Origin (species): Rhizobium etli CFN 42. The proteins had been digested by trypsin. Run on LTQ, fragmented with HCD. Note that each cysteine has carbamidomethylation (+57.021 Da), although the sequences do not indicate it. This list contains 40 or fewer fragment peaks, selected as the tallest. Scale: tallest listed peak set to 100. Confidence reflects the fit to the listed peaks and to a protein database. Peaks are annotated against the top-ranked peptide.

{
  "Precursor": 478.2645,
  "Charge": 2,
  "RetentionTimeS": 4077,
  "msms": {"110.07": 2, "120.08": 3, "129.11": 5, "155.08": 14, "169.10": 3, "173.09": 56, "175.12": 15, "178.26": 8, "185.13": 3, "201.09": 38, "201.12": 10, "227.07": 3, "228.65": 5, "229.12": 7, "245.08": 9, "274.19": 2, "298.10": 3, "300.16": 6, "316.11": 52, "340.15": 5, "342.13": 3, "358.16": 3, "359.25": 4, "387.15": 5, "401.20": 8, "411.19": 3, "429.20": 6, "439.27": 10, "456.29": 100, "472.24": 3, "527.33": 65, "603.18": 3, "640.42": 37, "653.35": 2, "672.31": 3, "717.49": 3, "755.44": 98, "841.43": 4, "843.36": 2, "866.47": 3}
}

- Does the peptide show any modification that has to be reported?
  No.

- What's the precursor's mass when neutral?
  954.514 Da, found by subtracting 1.00728 from the m/z and multiplying the difference by 2.

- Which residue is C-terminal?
  That is arginine (R).

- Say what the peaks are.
  175.12 y1; 456.29 y4; 228.65 y4++; 527.33 y5; 640.42 y6; 755.44 y7; 201.09 b2; 316.11 b3; 429.20 b4; 439.27 y4-NH3; 866.47 y8-H2O; 298.10 b3-H2O; 411.19 b4-H2O; 173.09 a2; 401.20 a4; 169.10 AP internal; 185.13 LA internal; 201.12 DL-CO internal; 227.07 ED-H2O internal; 229.12 DL internal; 245.08 ED internal; 300.16 DLA internal; 340.15 EDL-H2O internal; 358.16 EDL internal

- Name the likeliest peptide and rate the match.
  1. AEDLAPAIR, near certain, 99%

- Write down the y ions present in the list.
  y1, y4, y5, y6 and y7.

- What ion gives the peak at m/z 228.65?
  Ion: y4++. m/z: 228.65. Corresponds to the last 4 residues (PAIR), charge 2+.